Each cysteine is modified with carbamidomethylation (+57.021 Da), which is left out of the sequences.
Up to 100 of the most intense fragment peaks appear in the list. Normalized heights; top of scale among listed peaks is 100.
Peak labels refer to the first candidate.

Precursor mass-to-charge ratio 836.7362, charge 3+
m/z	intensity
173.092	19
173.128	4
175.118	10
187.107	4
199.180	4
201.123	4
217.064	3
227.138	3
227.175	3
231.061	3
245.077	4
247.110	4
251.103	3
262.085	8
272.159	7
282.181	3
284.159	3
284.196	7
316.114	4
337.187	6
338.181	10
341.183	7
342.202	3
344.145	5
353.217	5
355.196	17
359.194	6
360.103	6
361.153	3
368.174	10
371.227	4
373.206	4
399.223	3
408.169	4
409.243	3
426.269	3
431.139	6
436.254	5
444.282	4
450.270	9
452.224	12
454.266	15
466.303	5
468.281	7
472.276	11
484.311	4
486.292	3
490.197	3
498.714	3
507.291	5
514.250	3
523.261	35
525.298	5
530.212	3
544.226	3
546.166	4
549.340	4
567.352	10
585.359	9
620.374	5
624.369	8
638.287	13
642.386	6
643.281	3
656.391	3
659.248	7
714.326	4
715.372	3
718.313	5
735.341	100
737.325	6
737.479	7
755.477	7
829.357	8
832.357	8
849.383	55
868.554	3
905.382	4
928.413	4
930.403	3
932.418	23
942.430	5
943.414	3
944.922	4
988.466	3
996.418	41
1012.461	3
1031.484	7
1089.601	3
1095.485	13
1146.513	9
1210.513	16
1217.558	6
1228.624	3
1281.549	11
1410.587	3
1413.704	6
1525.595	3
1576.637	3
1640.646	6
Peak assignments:
b2: 173.092
int. SL-CO: 173.128
y1: 175.118
int. VS: 187.107
int. LL-CO: 199.180
int. SL: 201.123
int. LL: 227.175
int. DD: 231.061
int. DE: 245.077
int. VM[+15.9949]: 247.110
int. M[+15.9949]N: 262.085
b3: 272.159
int. LLG: 284.196
int. DEA: 316.114
y2: 338.181
b4-H2O: 341.183
int. LLD: 342.202
int. LDD: 344.145
b4: 359.194
int. DDE: 360.103
int. VM[+15.9949]N: 361.153
y6++: 368.174
int. AVSL: 371.227
int. GLLD: 399.223
int. DDEA: 431.139
a5: 444.282
y3: 452.224
b5-H2O: 454.266
b5: 472.276
y8-NH3++: 490.197
y8++: 498.714
y4: 523.261
b6-H2O: 567.352
b6: 585.359
b7-H2O: 624.369
y5: 638.287
b7: 642.386
y6-NH3: 718.313
y6: 735.341
y7-NH3: 832.357
y7: 849.383
b9: 868.554
y8-CH4SO: 932.418
y8: 996.418
y9-CH4SO: 1031.484
y9: 1095.485
y10-CH4SO: 1146.513
y10: 1210.513
y11-CH4SO: 1217.558
y11: 1281.549
y12: 1410.587
b14: 1413.704
y14-CH4SO: 1576.637
y14: 1640.646
Potential peptides:
#1 TAVSLLGLLDDEADVM[+15.9949]NPDANYR (0.99)
Molecular formula: C106H170N28O40S | Theoretical neutral mass: 2507.1850 Da | Precursor error: +0.7 ppm | Protein match: Citrate synthase (BATR1942_12355, A0ABM5LZZ4) | Position in protein: 96-118 | Organism: Bacillus atrophaeus

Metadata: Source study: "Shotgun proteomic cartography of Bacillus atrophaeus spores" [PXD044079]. The sample was obtained from Bacillus atrophaeus ATCC 9372. Conditions of this sample: strain: ATCC 9372; material: spores; extract: SDS-PAGE single band, trypsin digest. The protease here was trypsin. MS/MS acquired on Q Exactive HF.